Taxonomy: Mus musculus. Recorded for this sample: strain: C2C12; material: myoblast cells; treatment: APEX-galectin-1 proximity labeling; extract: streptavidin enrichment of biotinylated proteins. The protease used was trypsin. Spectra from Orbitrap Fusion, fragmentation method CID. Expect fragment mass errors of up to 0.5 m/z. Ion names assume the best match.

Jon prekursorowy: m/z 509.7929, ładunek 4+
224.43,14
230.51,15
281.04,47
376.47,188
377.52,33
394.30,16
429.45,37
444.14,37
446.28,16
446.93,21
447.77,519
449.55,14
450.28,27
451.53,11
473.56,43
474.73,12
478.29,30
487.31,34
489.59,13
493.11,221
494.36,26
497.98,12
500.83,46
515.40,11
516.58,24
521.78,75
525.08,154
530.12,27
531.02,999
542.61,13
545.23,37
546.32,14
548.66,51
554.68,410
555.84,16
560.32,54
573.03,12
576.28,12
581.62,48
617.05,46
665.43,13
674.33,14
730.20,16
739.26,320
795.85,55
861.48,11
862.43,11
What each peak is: 376.47 y(1) +K(+229.16), 447.77 y(2) +A, 281.04 y(3)²⁺ +I, 739.26 b(9)²⁺, 493.11 b(9)³⁺, 531.02 b(10)³⁺ +I, 554.68 b(11)³⁺ +A, 525.08 b(10)-H2O³⁺ or b(10)-NH3³⁺, 377.52 y(1)+i
Proposed peptide: AK(+229.16)K(+229.16)DDTDDEIAK(+229.16) (confident)
Modified residues: a TMT 6/10/11-plex tag on K2, a TMT 6/10/11-plex tag on K3 and a TMT 6/10/11-plex tag on K12
Elemental formula: C79[13C]12H153N18[15N]3O30
Theoretical neutral mass: 2035.1406 Da
Mass error: +0.9 ppm
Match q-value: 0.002
Protein: Calnexin (Canx, P35564)
Protein positions: 89-100
Measured neutral mass: 2035.142 Da
Order not fixed by the main ion series: A1-E9